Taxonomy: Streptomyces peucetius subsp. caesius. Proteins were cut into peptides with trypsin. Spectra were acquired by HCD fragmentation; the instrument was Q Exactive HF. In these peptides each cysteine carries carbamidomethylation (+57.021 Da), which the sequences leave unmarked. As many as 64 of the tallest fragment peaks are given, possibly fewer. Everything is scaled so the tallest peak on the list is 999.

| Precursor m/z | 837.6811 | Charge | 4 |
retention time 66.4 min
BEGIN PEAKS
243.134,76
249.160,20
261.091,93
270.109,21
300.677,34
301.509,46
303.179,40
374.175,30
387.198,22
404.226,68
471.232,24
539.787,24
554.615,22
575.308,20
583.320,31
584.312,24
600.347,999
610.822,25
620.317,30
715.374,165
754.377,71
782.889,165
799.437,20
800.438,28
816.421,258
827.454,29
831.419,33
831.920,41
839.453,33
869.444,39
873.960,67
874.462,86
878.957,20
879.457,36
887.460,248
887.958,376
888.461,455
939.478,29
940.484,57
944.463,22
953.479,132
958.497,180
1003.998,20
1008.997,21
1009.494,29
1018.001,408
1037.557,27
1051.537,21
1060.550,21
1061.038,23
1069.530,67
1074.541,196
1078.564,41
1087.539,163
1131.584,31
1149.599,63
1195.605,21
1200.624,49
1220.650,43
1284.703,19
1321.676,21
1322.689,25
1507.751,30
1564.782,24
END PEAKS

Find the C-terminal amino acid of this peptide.
R, arginine.

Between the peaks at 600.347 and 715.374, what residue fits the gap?
They sit 115.027 apart, and that matches aspartate (D) (residue mass 115.027).

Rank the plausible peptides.
LVTEIRDNHAATGEGPLMELIEAATDPVTGAR 99%

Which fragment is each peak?
y3	303.179
y4	404.226
y6	600.347
y6++	300.677
y7	715.374
y8	816.421
y9	887.460
y10	958.497
y11	1087.539
y12	1200.624
b9	1078.564
b9++	539.787
b10	1149.599
b10++	575.308
b11	1220.650
b11++	610.822
b12	1321.676
b14	1507.751
b14++	754.377
b15	1564.782
b15++	782.889
b16++	831.419
b16+++	554.615
b17++	887.958
b18++	953.479
b19++	1018.001
b20++	1074.541
b22++	1195.605
y4-NH3	387.198
y6-NH3	583.320
y9-H2O	869.444
y10-H2O	940.484
y11-H2O	1069.530
b9-H2O	1060.550
b10-H2O	1131.584
b17-H2O++	878.957
b19-H2O++	1008.997
b19-NH3++	1009.494
internal EI	243.134
internal ME	261.091
internal LME	374.175
internal PLMEL	584.312
b16++ 13C	831.920
b17-H2O++ 13C	879.457
b17++ 13C	888.461
b12 13C	1322.689

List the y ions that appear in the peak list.
y3, y4, y6, y7, y8, y9, y10, y11 and y12.

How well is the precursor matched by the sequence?
Computed m/z 837.6780, giving +3.8 ppm error.

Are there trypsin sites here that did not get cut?
Count: 1. Location: after R6.